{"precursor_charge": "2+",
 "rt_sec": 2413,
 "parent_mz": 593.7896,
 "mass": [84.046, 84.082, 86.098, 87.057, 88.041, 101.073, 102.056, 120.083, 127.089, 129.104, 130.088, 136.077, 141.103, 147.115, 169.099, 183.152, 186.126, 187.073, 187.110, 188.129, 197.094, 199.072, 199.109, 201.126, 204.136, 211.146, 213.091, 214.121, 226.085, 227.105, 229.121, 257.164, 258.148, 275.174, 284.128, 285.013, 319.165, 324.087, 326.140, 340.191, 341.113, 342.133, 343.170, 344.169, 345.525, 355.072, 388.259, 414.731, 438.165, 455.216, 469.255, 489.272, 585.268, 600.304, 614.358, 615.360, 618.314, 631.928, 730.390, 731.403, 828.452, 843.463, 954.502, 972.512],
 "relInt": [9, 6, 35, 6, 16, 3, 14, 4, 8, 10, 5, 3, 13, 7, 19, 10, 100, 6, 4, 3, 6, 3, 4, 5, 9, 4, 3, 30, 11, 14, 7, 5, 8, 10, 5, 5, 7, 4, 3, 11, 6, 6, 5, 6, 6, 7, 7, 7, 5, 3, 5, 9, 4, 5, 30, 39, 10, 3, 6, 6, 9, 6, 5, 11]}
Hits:
1) ENDPIEGLDGK (prob. 99%)
Formula: C49H79N13O21
Calculated mass: 1185.5513 Da
Precursor mass error: +11.2 ppm
Matched intensity: 48%
Measured neutral mass: 1185.565 Da
Fragment annotation: 147.115 is y1 | 204.136 is y2 | 319.165 is y3 | 489.272 is y5 | 618.314 is y6 | 731.403 is y7 | 828.452 is y8 | 414.731 is y8²⁺ | 129.104 is y1-H2O | 130.088 is y1-NH3 | 186.126 is y2-H2O | 187.110 is y2-NH3 | 600.304 is y6-H2O | 226.085 is b2-H2O | 341.113 is b3-H2O | 438.165 is b4-H2O | 102.056 is a1 | 340.191 is internal PIE | 455.216 is internal DPIE | 84.046 is imm E-H2O | 84.082 is imm K-NH3 | 86.098 is imm L/I | 87.057 is imm N | 88.041 is imm D

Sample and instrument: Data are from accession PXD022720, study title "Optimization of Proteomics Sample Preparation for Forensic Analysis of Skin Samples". Derived from Homo sapiens. The study optimizes protein extraction and tryptic digestion of pooled human epidermal skin for forensic proteomics. Conditions compare surfactants (RapiGest vs ProteaseMAX, at two concentrations), digestion time (3 vs 16 hours) and digestion temperature (37 vs 50 °C). Proteins were proteolysed with trypsin. Instrument used: Q Exactive.